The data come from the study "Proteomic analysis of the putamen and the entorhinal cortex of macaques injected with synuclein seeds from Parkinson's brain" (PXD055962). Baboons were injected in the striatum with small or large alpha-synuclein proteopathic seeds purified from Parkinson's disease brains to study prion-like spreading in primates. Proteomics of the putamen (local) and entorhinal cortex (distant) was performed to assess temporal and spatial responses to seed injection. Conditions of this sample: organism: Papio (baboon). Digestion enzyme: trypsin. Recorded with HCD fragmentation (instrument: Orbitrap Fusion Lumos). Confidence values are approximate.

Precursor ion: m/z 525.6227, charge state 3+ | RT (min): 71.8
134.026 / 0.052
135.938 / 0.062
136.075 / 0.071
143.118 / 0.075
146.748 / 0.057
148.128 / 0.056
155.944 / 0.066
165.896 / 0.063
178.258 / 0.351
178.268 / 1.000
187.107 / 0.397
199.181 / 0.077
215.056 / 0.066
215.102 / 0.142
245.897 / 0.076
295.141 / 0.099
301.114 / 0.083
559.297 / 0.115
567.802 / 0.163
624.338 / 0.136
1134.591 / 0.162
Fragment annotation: {"559.297": "y4", "1134.591": "y9", "567.802": "y9^2", "624.338": "y10^2", "215.102": "b2", "187.107": "a2", "136.075": "imm. Y"}
Proposed peptide: DVILGLEYLHFQK
Probability: 0.90
Lower-ranked matches: none
Molecular formula: C75H115N17O20
Calculated mass: 1573.8504 Da
Intensity explained: 35%
Bonds covered: 4 of 12
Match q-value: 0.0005
Protein: calcium/calmodulin-dependent protein kinase (CAMKK1, A0A2I3MXN9)
Location: 285-297
Observed mass: 1573.846 Da